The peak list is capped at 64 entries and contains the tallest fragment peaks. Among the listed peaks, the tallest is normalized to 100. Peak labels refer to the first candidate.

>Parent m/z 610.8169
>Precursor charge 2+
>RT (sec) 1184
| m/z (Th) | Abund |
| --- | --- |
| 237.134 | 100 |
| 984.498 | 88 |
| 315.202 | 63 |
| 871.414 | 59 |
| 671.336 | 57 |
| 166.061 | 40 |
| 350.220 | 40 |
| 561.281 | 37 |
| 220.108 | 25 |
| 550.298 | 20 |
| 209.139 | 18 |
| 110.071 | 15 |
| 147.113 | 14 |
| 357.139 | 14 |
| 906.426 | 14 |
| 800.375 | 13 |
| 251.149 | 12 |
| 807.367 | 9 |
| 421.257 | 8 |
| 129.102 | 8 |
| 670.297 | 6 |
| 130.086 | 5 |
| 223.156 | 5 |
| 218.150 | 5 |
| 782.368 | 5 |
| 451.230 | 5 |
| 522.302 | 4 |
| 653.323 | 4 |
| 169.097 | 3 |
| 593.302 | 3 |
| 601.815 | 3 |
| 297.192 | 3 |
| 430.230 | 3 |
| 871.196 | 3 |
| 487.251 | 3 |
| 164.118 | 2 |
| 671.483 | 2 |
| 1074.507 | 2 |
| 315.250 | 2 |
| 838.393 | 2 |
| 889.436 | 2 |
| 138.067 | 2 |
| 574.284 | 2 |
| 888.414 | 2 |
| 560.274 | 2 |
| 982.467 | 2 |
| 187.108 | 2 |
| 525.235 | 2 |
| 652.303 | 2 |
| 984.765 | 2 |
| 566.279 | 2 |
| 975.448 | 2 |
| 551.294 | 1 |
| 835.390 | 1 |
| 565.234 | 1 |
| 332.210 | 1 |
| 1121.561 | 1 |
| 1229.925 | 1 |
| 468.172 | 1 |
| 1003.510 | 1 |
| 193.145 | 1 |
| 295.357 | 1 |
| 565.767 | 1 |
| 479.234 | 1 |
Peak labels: y1 (147.113), y2 (218.150), y3 (315.202), y4 (430.230), y5 (487.251), y6 (574.284), y7 (671.336), y8 (800.375), y9 (871.414), y10 (984.498), y11 (1121.561), y11 2+ (561.281), b2 (237.134), b3 (350.220), b4 (421.257), b5 (550.298), b9 (906.426), y1-H2O (129.102), y1-NH3 (130.086), y3-H2O (297.192), y7-H2O (653.323), y8-H2O (782.368), b3-H2O (332.210), b9-H2O (888.414), a2 (209.139), a5 (522.302), prec-H2O 2+ (601.815), int. PA (169.097), int. HL-CO (223.156), int. HL (251.149), int. PSGD (357.139), int. HLAE (451.230), immonium H (110.071)
Possible sequences:
- VHLAEPSGDPAK 0.99
PTMs: none
Chemical formula: C53H85N15O18
Calculated monoisotopic mass: 1219.6197 Da
Precursor error: -0.4 ppm
Explained intensity: 83%
Bond coverage: 11 of 11
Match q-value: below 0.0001
From protein: 14 kDa phosphohistidine phosphatase (Phpt1, Q9DAK9)
Protein positions: 26-37
Neutral mass: 1219.619 Da
Stretches of unproven order: none

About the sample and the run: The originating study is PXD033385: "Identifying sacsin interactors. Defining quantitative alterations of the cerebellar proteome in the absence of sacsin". The study's record names Homo sapiens and Mus musculus. The proteins underwent trypsin digestion. Precursors were fragmented using HCD.